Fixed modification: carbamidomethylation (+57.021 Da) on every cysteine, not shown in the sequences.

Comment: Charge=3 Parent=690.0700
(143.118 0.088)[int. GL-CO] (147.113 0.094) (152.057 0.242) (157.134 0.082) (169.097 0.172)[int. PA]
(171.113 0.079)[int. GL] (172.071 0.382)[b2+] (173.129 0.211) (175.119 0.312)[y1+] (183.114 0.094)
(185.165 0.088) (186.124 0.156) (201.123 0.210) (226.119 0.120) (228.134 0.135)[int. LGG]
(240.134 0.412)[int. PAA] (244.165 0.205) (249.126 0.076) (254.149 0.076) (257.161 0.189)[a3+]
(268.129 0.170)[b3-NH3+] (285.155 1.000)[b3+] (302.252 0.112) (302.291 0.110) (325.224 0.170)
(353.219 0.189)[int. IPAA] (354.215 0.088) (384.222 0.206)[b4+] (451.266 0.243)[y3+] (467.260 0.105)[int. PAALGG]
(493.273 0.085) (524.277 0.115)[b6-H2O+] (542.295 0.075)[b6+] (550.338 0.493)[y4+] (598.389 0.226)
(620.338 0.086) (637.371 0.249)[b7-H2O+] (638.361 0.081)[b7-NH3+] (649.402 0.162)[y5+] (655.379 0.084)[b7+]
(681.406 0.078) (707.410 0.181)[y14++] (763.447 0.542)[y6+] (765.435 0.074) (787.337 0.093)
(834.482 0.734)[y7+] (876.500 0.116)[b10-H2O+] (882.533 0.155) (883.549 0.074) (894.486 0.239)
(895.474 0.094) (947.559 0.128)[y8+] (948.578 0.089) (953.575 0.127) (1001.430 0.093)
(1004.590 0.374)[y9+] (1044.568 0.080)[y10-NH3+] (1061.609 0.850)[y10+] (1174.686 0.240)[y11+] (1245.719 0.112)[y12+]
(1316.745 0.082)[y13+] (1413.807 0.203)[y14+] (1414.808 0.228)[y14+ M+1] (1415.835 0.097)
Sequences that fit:
  NGLVGTIPAALGGLANVVYLR: confident, 99%
Mods: none
Precursor error: +2.0 ppm
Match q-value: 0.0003
Protein: Hypothetical leucine rich repeat protein (Esi_0200_0010, D7FQH2)
Protein's organism: Ectocarpus siliculosus
Observed mass: 2067.188 Da
Residues the ladder does not order: N1-G2, G5-T6, Y19-L20

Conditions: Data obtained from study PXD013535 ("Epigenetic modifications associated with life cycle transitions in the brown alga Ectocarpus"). Sample from Ectocarpus siliculosus. The sample: strain: Ec32; material: histones from isolated nuclei; extract: acid-extracted histones, SDS-PAGE gel band, protease digest. Proteins were proteolysed with trypsin. MS2 spectra: HCD, acquired on Q Exactive HF-X.